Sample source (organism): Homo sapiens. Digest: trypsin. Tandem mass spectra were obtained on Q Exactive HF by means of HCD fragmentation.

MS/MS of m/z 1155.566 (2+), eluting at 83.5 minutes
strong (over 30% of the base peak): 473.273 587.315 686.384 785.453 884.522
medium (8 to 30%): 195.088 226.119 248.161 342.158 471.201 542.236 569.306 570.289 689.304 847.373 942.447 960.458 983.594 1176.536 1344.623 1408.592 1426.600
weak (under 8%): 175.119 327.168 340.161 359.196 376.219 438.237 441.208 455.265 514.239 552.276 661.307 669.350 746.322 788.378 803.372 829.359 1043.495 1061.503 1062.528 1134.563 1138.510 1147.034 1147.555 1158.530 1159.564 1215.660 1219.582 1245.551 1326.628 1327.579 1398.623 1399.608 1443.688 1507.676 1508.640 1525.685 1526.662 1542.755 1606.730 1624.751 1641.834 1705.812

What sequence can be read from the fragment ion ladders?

The precursor ion (m/z 1155.566, charge 2+) has a neutral mass of 2309.117 Da.

y ladder (C-terminus first), start = water + proton (19.018):
y2 248.161: +229.143 = a gap that could be K + T
y3 376.219: +128.058 = Q
y4 473.273: +97.054 = P
y5 587.315: +114.042 = N
y6 686.384: +99.069 = V
y7 785.453: +99.069 = V
y8 884.522: +99.069 = V
y9 983.594: +99.072 = V
MH+ exceeds the last y ion by 1326.53, corresponding to a gap, left open

Here is the b series, read from the N-terminus and starting from a proton (1.007):
b2 195.088: +194.081 = a gap that could be G + H
b3 342.158: +147.070 = F
b4 471.201: +129.043 = E
b5 542.236: +71.035 = A
b6 689.304: +147.068 = F
b7 746.322: +57.018 = G
b8 847.373: +101.051 = T
b9 960.458: +113.085 = L/I
b10 1061.503: +101.045 = T
b11 1176.536: +115.033 = D
b? 1426.600: +250.064 = a gap, left open
b? 1525.685: +99.085 = V
b? 1624.751: +99.066 = V

b 1176.536 plus y 983.594 differs from the neutral mass plus two protons by 151.00 = C(+47.98)

Combined: (194.081 Da)FEAFGTLTDC(triox)VVVVNPQ(229.143 Da). These steps give only the mass of each gap. L is written for L/I.

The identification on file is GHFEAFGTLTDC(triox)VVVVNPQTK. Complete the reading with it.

GH weighs 194.080, for the gap of 194.081.
TK weighs 229.143, for the gap of 229.143.
The whole peptide comes to 2309.100 Da, against 2309.117 measured.

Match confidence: 0.90
Interpreted peaks:
195.088	b2
226.119	int PQ
248.161	y2
327.168	int PQT
340.161	int NPQ
342.158	b3
359.196	y3-NH3
376.219	y3
441.208	int NPQT
455.265	y4-H2O
471.201	b4
473.273	y4
514.239	a5
542.236	b5
569.306	y5-H2O
570.289	y5-NH3
587.315	y5
661.307	a6
669.350	y6-NH3
686.384	y6
689.304	b6
746.322	b7
785.453	y7
829.359	b8-H2O
847.373	b8
884.522	y8
942.447	b9-H2O
960.458	b9
983.594	y9
1043.495	b10-H2O
1061.503	b10
1147.034	parent-NH3++
1158.530	b11-H2O
1176.536	b11
1408.592	b13-H2O
1426.600	b13
1525.685	b14
1606.730	b15-H2O
1624.751	b15
1705.812	b16-H2O